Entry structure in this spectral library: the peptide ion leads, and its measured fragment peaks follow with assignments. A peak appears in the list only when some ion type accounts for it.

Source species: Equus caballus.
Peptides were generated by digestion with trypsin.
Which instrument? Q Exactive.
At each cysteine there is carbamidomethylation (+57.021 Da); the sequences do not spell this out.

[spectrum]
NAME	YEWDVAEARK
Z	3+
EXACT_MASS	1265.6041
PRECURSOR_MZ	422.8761
#m/z  RelativeIntensity  label
136.076  1000  imm Y
129.102  399  y1-18
159.092  244  imm W
147.113  179  y1
574.331  170  y5
130.086  142  y1-17
265.118  137  a2
673.403  130  y6
102.055  115  imm E
503.293  94  y4
788.425  90  y7
374.251  88  y3
293.113  49  b2
112.087  33  imm R-17
How sure: firm, 99%